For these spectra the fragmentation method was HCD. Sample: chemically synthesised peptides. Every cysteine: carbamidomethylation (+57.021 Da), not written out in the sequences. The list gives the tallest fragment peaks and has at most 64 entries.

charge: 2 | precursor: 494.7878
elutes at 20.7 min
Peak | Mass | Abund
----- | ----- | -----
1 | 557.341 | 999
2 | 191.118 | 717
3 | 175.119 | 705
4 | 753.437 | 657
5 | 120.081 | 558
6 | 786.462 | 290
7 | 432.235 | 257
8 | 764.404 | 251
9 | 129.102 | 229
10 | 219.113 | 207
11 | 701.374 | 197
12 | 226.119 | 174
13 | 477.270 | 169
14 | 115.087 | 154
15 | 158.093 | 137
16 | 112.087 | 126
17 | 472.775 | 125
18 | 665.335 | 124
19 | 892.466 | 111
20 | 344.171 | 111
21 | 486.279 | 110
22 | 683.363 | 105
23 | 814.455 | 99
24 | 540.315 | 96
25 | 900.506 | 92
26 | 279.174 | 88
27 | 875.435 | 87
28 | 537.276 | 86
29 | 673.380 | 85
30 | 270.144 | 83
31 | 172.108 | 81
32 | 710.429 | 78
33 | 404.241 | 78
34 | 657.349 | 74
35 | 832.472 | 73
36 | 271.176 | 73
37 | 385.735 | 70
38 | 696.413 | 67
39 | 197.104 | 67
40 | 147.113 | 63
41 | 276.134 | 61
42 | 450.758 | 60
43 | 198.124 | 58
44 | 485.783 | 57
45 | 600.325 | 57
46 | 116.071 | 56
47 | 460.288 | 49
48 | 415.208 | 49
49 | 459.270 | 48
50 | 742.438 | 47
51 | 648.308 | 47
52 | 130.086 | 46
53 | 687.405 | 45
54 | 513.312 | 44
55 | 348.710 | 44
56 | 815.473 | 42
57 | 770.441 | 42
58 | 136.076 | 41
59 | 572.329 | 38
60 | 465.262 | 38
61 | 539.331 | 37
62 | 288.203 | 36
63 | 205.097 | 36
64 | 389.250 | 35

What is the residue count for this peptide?
9 residues.

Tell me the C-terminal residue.
R, that is, arginine.

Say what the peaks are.
557.341 = y5, 191.118 = a2, 175.119 = y1, 753.437 = y7-NH3, 120.081 = imm. F, 786.462 = a8, 432.235 = b4, 219.113 = b2, 701.374 = b7, 158.093 = y1-NH3, 112.087 = imm. R-NH3, 486.279 = parent-NH3++, 683.363 = b7-H2O, 814.455 = b8, 540.315 = y5-NH3, 900.506 = y8-NH3, 279.174 = y5++, 673.380 = a7, 270.144 = PAT internal, 404.241 = a4, 271.176 = y2-NH3, 385.735 = y7++, 696.413 = y6-NH3, 276.134 = b3, 450.758 = y8-NH3++, 485.783 = parent-H2O++, 600.325 = b6, 460.288 = y4, 415.208 = b4-NH3, 459.270 = y8++, 348.710 = y6-NH3++, 572.329 = a6, 539.331 = y5-H2O, 288.203 = y2, 205.097 = FG internal, 389.250 = y3

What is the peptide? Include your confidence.
1. AFGRPATLR | 99%

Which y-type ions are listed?
y1, y2, y3, y4, y5, y7 and y8.